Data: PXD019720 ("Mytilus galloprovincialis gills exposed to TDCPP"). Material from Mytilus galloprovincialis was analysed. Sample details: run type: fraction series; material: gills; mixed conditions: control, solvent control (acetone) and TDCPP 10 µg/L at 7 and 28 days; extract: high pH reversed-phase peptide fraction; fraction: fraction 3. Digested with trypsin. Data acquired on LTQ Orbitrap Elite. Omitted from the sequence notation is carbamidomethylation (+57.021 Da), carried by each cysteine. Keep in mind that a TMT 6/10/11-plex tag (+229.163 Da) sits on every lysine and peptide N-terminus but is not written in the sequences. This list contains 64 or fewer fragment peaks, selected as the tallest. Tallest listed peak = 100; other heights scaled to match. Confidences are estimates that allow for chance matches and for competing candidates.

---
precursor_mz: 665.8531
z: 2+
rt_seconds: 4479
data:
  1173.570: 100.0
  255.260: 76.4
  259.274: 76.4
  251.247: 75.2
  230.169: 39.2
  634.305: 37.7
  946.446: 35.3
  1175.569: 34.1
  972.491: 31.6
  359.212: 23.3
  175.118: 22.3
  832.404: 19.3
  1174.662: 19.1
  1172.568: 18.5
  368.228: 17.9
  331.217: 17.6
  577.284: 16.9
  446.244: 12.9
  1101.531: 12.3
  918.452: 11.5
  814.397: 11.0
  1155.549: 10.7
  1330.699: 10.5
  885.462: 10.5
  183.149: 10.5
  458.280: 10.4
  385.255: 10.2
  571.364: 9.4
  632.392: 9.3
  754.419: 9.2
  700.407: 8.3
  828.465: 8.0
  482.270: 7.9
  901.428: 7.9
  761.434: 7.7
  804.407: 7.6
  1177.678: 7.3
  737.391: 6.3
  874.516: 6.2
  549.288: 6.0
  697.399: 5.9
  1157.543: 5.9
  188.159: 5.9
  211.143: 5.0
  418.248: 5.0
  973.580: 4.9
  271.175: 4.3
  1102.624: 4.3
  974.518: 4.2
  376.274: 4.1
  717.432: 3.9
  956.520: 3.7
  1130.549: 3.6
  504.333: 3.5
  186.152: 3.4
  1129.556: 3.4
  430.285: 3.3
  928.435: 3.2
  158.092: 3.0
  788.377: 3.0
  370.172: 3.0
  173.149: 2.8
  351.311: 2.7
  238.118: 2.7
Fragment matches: y1 +R 175.118, y3 +PI 385.255, y6 +PTN 697.399, y7 +G 754.419, y8 +M 885.462, y9 +S 972.491, b1 +E 359.212, b2 +S 446.244, b3 +M 577.284, b4 +G 634.305, b6 +PT 832.404, b7 +N 946.446, y1-NH3 158.092, y2-NH3 271.175, y3-NH3 368.228, y4-NH3 482.270, y7-NH3 737.391, b6-H2O 814.397, b7-H2O 928.435, a1 331.217, a2 418.248, a3 549.288, a6 804.407, a7 918.452, precursor 1330.699, GPTN internal 370.172, tag ion 230.169
Likeliest peptide: ESMGPTNPIR [0.99]
Formula: C53[13C]4H96N15[15N]O18S | Theoretical neutral mass: 1329.6914 Da | Mass error: +0.2 ppm | Share of listed intensity explained: 40% | Organism: Mytilus galloprovincialis | Neutral mass: 1329.692 Da | Stretches of unproven order: P5-T6, P8-I9